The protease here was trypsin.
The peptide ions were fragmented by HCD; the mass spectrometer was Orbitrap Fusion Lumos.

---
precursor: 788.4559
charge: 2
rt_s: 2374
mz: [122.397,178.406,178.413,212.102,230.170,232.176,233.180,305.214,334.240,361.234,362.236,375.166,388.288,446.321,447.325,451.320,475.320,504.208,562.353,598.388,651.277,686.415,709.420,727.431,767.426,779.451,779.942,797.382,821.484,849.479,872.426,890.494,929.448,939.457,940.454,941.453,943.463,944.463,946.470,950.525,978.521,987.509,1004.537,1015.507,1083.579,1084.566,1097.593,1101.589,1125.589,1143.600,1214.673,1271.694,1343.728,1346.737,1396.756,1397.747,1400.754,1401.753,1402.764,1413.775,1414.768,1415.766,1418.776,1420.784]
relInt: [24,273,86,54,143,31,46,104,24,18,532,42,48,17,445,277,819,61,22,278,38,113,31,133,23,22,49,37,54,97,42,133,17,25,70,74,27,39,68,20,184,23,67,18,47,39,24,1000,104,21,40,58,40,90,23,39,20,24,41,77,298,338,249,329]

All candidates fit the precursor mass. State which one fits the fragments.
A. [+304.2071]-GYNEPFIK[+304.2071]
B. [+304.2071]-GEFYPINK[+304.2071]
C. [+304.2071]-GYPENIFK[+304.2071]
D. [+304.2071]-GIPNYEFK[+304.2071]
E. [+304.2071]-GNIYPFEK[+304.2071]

D; [+304.2071]-GIPNYEFK[+304.2071].

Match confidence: firm, 99%
Explained peaks:
| m/z | ion |
|---|---|
| 451.32 | y1 |
| 598.39 | y2 |
| 727.43 | y3 |
| 890.49 | y4 |
| 1004.54 | y5 |
| 1101.59 | y6 |
| 1214.67 | y7 |
| 362.24 | b1 |
| 475.32 | b2 |
| 686.42 | b4 |
| 849.48 | b5 |
| 978.52 | b6 |
| 1125.59 | b7 |
| 709.42 | y3-H2O |
| 987.51 | y5-NH3 |
| 1083.58 | y6-H2O |
| 1084.57 | y6-NH3 |
| 334.24 | a1 |
| 447.33 | a2 |
| 821.48 | a5 |
| 950.53 | a6 |
| 1097.59 | a7 |
| 779.45 | precursor-H2O++ |
| 779.94 | precursor-NH3++ |
| 212.10 | internal PN |
| 375.17 | internal PNY |
| 504.21 | internal PNYE |
| 651.28 | internal PNYEF |
| 305.21 | tag ion |